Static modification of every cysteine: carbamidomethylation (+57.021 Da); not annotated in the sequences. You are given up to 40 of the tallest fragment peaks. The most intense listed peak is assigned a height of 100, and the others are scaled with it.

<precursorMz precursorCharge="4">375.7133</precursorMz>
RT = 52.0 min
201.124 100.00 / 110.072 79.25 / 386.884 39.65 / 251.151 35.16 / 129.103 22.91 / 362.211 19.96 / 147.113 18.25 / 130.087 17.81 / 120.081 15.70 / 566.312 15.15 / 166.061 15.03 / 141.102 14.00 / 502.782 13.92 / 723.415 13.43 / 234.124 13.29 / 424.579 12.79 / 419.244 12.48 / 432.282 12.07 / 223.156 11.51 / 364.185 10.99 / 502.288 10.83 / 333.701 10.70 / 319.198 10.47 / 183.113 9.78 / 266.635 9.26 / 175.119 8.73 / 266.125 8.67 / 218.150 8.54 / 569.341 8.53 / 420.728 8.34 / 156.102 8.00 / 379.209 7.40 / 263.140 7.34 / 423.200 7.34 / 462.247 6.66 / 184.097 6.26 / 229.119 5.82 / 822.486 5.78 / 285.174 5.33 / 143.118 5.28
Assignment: DLLHQAVGPHLTAK 99%
Modifications: none | Elemental formula: C67H110N20O19 | Error: -1.0 ppm | Intensity explained: 73% | Species: Homo sapiens | Measured neutral mass: 1498.824 Da
Assignments:
147.113	y1
218.150	y2
319.198	y3
432.282	y4
569.341	y5
285.174	y5++
333.701	y6++
723.415	y7
362.211	y7++
822.486	y8
386.884	y11+++
424.579	y12+++
229.119	b2
129.103	y1-H2O
130.087	y1-NH3
502.288	y10-H2O++
502.782	y10-NH3++
201.124	a2
223.156	internal LH-CO
251.151	internal LH
266.125	internal HQ
379.209	internal LHQ
110.072	immonium H

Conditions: The sample originates from Homo sapiens. Sample details: material: bladder tissue; method: LC-MS/MS, Q Exactive HF. Enzyme used for proteolysis: trypsin. Fragmentation was carried out by HCD.